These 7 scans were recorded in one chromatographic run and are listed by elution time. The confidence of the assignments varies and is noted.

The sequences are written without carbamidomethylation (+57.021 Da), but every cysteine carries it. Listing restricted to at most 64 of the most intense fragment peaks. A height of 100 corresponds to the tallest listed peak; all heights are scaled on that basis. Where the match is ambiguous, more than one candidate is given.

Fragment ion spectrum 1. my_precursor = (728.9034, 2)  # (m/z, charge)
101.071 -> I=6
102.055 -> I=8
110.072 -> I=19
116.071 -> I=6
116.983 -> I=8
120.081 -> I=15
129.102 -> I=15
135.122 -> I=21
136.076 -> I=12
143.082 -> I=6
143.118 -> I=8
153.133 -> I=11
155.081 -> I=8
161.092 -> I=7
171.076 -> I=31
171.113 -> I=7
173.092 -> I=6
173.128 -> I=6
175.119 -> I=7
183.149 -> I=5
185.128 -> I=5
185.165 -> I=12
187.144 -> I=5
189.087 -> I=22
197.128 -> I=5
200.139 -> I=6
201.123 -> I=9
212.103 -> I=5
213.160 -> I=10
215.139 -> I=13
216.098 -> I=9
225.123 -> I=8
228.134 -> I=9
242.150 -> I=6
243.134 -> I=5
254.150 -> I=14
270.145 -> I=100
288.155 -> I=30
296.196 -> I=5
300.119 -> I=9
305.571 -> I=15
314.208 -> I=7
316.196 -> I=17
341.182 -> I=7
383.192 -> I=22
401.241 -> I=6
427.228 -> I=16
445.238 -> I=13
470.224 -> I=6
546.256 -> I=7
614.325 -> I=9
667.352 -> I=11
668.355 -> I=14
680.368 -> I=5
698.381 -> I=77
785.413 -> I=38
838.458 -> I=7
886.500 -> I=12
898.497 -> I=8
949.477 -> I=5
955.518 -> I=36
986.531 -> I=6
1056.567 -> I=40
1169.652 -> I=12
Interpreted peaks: 153.133 y1+ +K[+6.0201], 316.196 y2+ +Y, 445.238 y3+ +E, 698.381 y6+ +PGV, 785.413 y7+ +S, 898.497 y8+ +L, 955.518 y9+ +G, 1056.567 y10+ +T, 1169.652 y11+ +L, 189.087 b2+ +ST, 288.155 b3+ +V, 401.241 b4+ +L, 135.122 y1-H2O+, 427.228 y3-H2O+, 680.368 y6-H2O+, 171.076 b2-H2O+, 270.145 b3-H2O+, 838.458 b9-H2O+, 161.092 a2+, 143.118 internal-GL-CO, 155.081 internal-PG, 171.113 internal-GL, 173.128 internal-TV-CO, 185.165 internal-VL-CO, 187.144 internal-LT-CO, 197.128 internal-LT-H2O, 201.123 internal-TV, 213.160 internal-VL, 215.139 internal-LT, 254.150 internal-PGV, 296.196 internal-TVL-H2O, 314.208 internal-TVL, 341.182 internal-SPGV, 383.192 internal-PGVE, 546.256 internal-PGVEY, 102.055 imm. E, 136.076 imm. Y
Potential peptides:
* STVLTGLSPGVEYK[+6.0201], probability 0.99
Bond coverage: 10 of 13; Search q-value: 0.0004; Source protein: Tenascin-N (Tnn, Q80Z71); Order not fixed by the main ion series: S1-T2, P9-V11

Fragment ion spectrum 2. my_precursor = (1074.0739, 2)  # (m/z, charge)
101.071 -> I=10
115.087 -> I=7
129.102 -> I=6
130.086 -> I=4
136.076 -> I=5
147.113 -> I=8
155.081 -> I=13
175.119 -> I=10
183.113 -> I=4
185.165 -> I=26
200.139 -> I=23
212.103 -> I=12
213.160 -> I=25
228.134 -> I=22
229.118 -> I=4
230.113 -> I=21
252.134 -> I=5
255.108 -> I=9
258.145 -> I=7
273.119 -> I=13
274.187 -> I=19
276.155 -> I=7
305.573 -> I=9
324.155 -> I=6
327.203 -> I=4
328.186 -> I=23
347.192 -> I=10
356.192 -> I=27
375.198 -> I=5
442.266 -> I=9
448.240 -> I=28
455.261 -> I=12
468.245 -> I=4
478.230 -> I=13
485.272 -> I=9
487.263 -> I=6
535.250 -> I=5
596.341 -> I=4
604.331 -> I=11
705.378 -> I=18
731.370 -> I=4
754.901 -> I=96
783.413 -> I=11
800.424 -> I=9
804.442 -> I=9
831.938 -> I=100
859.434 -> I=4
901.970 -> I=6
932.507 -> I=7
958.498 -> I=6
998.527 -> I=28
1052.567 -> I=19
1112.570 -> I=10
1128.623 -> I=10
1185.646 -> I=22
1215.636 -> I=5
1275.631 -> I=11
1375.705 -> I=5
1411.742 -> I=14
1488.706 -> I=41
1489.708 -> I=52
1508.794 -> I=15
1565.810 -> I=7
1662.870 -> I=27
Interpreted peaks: 147.113 y1+ +K, 276.155 y2+ +E, 347.192 y3+ +A, 448.240 y4+ +T, 604.331 y6+ +GV, 705.378 y7+ +T, 804.442 y8+ +V, 932.507 y9+ +Q, 1128.623 y11+ +PV, 1185.646 y12+ +G, 1411.742 y14+ +PE, 1508.794 y15+ +P, 754.901 y15++, 1565.810 y16+ +G, 783.413 y16++, 1662.870 y17+ +P, 831.938 y17++, 213.160 b2+ +VL, 328.186 b3+ +D, 485.272 b4+ +R[+0.9840], 1215.636 b12+, 129.102 y1-H2O+, 130.086 y1-NH3+, 258.145 y2-H2O+, 901.970 y18-NH3++, 468.245 b4-NH3+, 185.165 a2+, 155.081 internal-PG, 200.139 internal-VQ-CO, 228.134 internal-VQ, 229.118 internal-LD, 252.134 internal-PGP, 273.119 internal-DR[+0.9840], 324.155 internal-PPE, 327.203 internal-VQV, 478.230 internal-PGPPE, 535.250 internal-PGPPEG, 101.071 imm. Q
Potential peptides:
* VLDR[+0.9840]PGPPEGPVQVTGVTAEK, probability 0.90
Bond coverage: 16 of 20; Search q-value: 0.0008; Source protein: Titin (Ttn, A2ASS6); Order not fixed by the main ion series: V1-L2, P8-E9, P11-V12, G16-V17

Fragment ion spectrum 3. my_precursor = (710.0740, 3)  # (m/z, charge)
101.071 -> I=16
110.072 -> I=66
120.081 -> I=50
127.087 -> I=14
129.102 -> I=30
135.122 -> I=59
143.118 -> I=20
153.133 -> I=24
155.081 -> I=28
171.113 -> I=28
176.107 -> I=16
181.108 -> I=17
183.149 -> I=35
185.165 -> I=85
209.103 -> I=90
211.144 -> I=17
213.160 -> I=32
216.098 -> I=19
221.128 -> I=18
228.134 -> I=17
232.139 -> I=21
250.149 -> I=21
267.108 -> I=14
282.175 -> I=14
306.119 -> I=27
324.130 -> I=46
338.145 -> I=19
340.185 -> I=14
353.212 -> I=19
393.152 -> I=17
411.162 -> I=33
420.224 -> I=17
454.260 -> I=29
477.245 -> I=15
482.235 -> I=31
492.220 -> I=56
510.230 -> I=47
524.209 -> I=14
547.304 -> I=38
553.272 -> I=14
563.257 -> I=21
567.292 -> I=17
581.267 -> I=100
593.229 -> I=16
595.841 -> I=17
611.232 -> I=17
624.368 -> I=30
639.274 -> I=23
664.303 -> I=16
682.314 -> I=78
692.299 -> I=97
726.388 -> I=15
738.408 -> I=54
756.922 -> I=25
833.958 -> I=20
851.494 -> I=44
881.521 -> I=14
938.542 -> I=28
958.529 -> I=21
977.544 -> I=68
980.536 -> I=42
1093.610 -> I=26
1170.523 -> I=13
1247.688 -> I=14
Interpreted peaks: 153.133 y1+ +K[+6.0201], 282.175 y2+ +E, 353.212 y3+ +A, 454.260 y4+ +T, 624.368 y6+ +GL, 738.408 y7+ +N, 851.494 y8+ +I, 980.536 y9+ +E, 1093.610 y10+ +L, 595.841 y11++ +P, 1247.688 y12+ +G, 756.922 y15++ +PPA, 833.958 y17++ +PG, 958.529 y19++ +DK[+6.0201], 213.160 b2+ +VL, 881.521 b9+, 938.542 b10+ +G, 135.122 y1-H2O+, 185.165 a2+, 340.185 internal-PLE, 420.224 internal-PGPPA, 477.245 internal-PGPPAG
Potential peptides:
* VLDK[+6.0201]PGPPAGPLEINGLTAEK[+6.0201], probability 0.99
Bond coverage: 14 of 20; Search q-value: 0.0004; Source protein: Titin (Ttn, A2ASS6); Order not fixed by the main ion series: V1-L2, D3-K4, P5-G6, P7-A9, G16-L17

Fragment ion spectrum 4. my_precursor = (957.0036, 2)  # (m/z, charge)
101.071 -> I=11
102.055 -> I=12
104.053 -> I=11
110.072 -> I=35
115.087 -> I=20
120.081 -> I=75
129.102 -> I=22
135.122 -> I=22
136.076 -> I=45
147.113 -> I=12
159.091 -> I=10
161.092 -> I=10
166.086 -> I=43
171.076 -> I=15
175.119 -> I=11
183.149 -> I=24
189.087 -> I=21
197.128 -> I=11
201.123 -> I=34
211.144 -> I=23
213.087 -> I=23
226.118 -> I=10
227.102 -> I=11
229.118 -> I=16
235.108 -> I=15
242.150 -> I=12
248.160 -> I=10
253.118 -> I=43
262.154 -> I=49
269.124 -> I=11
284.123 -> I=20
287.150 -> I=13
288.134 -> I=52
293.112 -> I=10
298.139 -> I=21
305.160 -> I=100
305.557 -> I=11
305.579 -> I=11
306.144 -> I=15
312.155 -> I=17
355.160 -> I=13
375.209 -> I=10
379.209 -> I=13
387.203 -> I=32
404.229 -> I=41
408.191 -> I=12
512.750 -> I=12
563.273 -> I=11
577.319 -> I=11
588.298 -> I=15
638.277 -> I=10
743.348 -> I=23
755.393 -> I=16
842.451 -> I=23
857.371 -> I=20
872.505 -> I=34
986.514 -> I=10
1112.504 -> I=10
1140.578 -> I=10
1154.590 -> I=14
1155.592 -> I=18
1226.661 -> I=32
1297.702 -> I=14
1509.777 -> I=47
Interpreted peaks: 147.113 y1+ +K, 248.160 y2+ +T, 577.319 y5+ +TEV, 872.505 y8+ +PVV, 1226.661 y11+ +PEQ, 1297.702 y12+ +A, 1509.777 y14+ +PD, 755.393 y14++, 305.160 b2+ +FR[+0.9840], 404.229 b3+ +V, 129.102 y1-H2O+, 287.150 b2-H2O+, 288.134 b2-NH3+, 387.203 b3-NH3+, 284.123 internal-PDA, 298.139 internal-APE, 312.155 internal-VPD, 355.160 internal-PEQ, 638.277 internal-PDAPEQ, 101.071 imm. Q, 102.055 imm. E, 120.081 imm. F
Potential peptides:
* FR[+0.9840]VPDAPEQPVVTEVTK, probability 0.90
Bond coverage: 8 of 16; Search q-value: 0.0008; Source protein: Titin (Ttn, A2ASS6); Order not fixed by the main ion series: F1-R2, P4-D5, P7-Q9, P10-V12, T13-V15

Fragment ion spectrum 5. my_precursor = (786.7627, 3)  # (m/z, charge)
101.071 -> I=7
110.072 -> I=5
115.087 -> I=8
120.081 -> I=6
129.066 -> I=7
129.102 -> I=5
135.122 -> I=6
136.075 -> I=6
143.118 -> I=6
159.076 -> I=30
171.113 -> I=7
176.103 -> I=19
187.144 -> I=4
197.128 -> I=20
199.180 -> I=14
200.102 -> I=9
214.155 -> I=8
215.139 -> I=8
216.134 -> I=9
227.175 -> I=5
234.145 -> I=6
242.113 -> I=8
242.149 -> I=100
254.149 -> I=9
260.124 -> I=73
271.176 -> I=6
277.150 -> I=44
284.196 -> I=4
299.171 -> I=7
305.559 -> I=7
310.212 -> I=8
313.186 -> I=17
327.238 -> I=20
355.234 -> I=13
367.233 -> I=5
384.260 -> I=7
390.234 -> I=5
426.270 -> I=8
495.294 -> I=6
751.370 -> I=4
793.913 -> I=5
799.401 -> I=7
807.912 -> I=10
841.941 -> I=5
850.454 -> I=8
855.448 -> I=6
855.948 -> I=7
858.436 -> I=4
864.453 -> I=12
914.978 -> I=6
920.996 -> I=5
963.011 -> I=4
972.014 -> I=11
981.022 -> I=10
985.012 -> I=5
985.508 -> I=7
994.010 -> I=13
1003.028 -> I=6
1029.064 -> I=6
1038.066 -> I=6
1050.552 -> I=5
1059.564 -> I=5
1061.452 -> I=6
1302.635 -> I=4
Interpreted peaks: 176.103 y1+ +R[+0.9840], 277.150 y2+ +T, 390.234 y3+ +I, 129.066 b2+ +AG, 242.149 b3+ +L, 355.234 b4+ +L, 864.453 b16++, 159.076 y1-NH3+, 260.124 y2-NH3+, 793.913 y13-NH3++, 858.436 y14-NH3++, 914.978 y15-NH3++, 994.010 y17-NH3++, 1050.552 y18-NH3++, 495.294 b6-H2O+, 855.448 b16-H2O++, 101.071 a2+, 214.155 a3+, 327.238 a4+, 143.118 internal-GL-CO, 171.113 internal-GL, 187.144 internal-TL-CO, 197.128 internal-TL-H2O, 199.180 internal-LL-CO, 200.102 internal-AQ, 215.139 internal-TL, 227.175 internal-LL, 284.196 internal-GLL, 313.186 internal-LAQ, 426.270 internal-LAQL, 855.948 b16-H2O++ M+1
Potential peptides:
* AGLLGTLEEMRDEKLAQLITR[+0.9840], probability 0.40
* anything else, probability 0.60

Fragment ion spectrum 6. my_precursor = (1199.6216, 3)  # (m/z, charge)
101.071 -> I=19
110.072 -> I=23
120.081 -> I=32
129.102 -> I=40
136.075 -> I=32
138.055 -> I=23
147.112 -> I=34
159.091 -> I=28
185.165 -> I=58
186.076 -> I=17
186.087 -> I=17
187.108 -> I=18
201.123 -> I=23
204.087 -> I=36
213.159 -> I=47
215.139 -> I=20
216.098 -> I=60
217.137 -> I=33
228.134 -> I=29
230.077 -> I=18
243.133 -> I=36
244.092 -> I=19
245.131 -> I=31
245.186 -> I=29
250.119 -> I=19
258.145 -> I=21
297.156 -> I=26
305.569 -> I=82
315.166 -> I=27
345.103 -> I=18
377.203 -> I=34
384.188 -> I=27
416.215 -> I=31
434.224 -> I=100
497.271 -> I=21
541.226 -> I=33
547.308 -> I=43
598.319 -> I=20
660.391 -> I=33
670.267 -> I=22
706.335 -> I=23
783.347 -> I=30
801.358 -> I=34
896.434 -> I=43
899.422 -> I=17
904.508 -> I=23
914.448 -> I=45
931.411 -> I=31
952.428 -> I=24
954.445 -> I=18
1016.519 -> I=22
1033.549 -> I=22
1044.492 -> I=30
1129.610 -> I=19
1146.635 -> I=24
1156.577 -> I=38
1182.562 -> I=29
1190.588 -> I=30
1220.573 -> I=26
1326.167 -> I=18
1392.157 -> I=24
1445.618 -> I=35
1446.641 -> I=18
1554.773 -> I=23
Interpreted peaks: 147.112 y1+ +K, 377.203 y3+ +TE, 434.224 y4+ +G, 547.308 y5+ +I, 660.391 y6+ +L, 216.098 b2+ +NT, 315.166 b3+ +V, 129.102 y1-H2O+, 258.145 y2-H2O+, 416.215 y4-H2O+, 297.156 b3-H2O+, 384.188 b4-H2O+, 497.271 b5-H2O+, 598.319 b6-H2O+, 899.422 b8-NH3+, 230.077 internal-DGG, 136.075 imm. Y, 159.091 imm. W
Potential peptides:
* NTVSLTWNPPKYDGGSEIINYVLESRLIGTEK isolated at M+3, probability 0.45
* NTVSLTWNPPKYDGGSEIIN[+0.9840]YVLESRLIGTEK isolated at M+2, probability 0.10
* NTVSLTWN[+0.9840]PPKYDGGSEIINYVLESRLIGTEK isolated at M+2, probability 0.05
* anything else, probability 0.40

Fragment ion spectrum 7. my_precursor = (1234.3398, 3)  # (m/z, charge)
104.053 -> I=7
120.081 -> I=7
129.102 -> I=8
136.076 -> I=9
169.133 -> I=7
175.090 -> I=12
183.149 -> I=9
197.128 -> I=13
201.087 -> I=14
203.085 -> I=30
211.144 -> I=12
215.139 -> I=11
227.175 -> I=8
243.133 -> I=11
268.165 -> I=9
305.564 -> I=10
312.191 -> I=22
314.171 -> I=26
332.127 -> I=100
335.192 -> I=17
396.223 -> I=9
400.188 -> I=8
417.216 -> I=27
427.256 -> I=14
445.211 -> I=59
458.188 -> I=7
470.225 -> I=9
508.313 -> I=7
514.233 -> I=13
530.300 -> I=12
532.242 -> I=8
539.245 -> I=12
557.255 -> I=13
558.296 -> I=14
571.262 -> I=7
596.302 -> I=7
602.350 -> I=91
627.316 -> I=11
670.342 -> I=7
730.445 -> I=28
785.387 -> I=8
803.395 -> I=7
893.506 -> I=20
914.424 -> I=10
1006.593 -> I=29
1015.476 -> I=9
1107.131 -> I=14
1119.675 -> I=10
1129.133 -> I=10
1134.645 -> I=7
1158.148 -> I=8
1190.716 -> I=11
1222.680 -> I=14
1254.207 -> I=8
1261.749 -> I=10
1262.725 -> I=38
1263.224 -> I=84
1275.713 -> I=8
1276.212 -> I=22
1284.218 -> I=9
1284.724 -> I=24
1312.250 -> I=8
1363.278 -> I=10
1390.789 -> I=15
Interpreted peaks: 335.192 y3+ +STK, 602.350 y6+ +PAV, 730.445 y7+ +K, 893.506 y8+ +Y, 1006.593 y9+ +L, 1119.675 y10+ +I, 1190.716 y11+ +A, 1261.749 y12+ +A, 1390.789 y13+ +E, 1284.218 y24++, 203.085 b2+ +MA, 332.127 b3+ +E, 445.211 b4+ +I, 558.296 b5+ +L, 803.395 b8+ +SGT, 129.102 y1-H2O+, 1275.713 y24-NH3++, 627.316 b6-H2O+, 785.387 b8-H2O+, 914.424 b9-H2O+, 1015.476 b10-H2O+, 175.090 a2+, 417.216 a4+, 530.300 a5+, 169.133 internal-VP-CO, 183.149 internal-PL-CO, 197.128 internal-VP, 201.087 internal-AE, 211.144 internal-PL, 215.139 internal-LT, 227.175 internal-IL, 243.133 internal-EI, 268.165 internal-PVA, 312.191 internal-PLT, 314.171 internal-AEI, 427.256 internal-AEIL, 508.313 internal-PLTPV, 104.053 imm. M, 136.076 imm. Y, 1276.212 y24-NH3++ M+1, 1284.724 y24++ M+1
Potential peptides:
* MAEILSGTETVPLTPVAQ[+0.9840]EALREAAILYKPAVSTK isolated at M+2, probability 0.75
* MAEILSGTETVPLTPVAQEALREAAILYKPAVSTK isolated at M+3, probability 0.15
Source protein: Titin (Ttn, A2ASS6)

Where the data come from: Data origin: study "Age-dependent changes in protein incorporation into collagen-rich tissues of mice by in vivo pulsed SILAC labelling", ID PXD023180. The sample was prepared from Mus musculus. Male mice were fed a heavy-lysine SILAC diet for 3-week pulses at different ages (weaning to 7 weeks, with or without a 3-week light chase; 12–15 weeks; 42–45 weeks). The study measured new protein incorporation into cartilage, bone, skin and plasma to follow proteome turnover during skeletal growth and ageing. The sample: treatment: pulsed SILAC heavy lysine diet. Peptides were generated by digestion with trypsin. Fragmentation was done with HCD.